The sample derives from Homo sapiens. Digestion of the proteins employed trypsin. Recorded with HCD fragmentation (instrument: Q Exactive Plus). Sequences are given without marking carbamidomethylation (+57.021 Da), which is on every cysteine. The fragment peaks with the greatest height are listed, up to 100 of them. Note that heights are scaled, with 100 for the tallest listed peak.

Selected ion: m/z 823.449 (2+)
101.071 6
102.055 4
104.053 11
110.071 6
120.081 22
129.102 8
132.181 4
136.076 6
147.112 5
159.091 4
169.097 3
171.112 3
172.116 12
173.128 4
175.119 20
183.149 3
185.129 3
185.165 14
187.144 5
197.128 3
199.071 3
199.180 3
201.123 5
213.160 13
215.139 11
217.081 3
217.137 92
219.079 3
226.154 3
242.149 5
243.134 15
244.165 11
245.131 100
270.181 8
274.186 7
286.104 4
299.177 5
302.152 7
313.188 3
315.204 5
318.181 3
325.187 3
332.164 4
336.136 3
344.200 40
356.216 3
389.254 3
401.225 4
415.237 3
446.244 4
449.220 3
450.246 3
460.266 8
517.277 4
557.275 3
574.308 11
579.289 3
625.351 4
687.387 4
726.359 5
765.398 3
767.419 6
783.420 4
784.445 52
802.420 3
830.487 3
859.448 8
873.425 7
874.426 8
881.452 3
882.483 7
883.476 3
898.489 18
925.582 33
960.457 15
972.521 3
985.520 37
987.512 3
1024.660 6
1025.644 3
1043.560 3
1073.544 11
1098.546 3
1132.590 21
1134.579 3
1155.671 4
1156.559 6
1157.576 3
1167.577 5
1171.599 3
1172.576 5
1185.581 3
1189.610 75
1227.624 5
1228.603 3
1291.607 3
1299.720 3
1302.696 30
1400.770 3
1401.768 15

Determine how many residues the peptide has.
Number of residues: 14.

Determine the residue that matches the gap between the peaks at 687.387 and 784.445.
Measured gap 97.058 versus residue mass 97.053: a match to proline (P).

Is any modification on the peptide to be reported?
Negative.

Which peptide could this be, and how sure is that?
1) MIVLGFSNPINWVR, 0.99

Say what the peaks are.
104.053: immonium M
120.081: immonium F
159.091: immonium W
171.112: int LG
175.119: y1
185.165: int IV-CO
213.160: int IV
217.137: a2
245.131: b2
270.181: int VLG
274.186: y2
318.181: int LGF
325.187: int NPI
344.200: b3
460.266: y3
574.308: y4
687.387: y5
767.419: y6-NH3
784.445: y6
898.489: y7
985.520: y8
1132.590: y9
1171.599: y10-H2O
1172.576: y10-NH3
1189.610: y10
1302.696: y11
1401.768: y12